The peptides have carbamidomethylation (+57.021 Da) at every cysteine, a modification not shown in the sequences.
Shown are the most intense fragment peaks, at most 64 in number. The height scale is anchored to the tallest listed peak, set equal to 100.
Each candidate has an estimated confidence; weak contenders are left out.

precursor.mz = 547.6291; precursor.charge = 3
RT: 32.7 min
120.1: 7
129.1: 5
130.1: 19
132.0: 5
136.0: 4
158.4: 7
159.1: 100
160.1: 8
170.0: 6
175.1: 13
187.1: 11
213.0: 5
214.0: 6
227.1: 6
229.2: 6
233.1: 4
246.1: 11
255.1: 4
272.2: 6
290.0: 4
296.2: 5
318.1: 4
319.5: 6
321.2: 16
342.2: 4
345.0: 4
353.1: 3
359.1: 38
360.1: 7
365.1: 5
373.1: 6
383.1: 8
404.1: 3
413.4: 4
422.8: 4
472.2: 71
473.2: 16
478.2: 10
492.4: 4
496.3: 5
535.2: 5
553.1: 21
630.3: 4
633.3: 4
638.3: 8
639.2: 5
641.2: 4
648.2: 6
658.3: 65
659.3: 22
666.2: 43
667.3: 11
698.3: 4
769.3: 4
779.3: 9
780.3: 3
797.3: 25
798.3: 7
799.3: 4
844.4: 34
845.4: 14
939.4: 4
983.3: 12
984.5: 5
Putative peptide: SAHSIGLMWWLLAR 99%
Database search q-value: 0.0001
Fragment matches: y1 175.1; y2 246.1; b3 296.2; y3 359.1; y3 isotope 360.1; b4-H2O 365.1; b4 383.1; y4 472.2; y4 isotope 473.2; b5-H2O 478.2; b5 496.3; b6-H2O 535.2; b6 553.1; y5 658.3; y5 isotope 659.3; b7 666.2; b7 isotope 667.3; b12 2+ 698.3; b8-H2O 779.3; b8-H2O isotope 780.3; b8 797.3; b8 isotope 798.3; y6 844.4; y6 isotope 845.4; b9 983.3; b9 isotope 984.5

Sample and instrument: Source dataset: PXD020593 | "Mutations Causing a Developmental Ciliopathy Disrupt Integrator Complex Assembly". Species in the dataset: Drosophila melanogaster and Homo sapiens. Recorded for this sample: strain: S2. The sample was digested using trypsin. MS instrument: Orbitrap Fusion. Fragment tolerance: 0.5 m/z.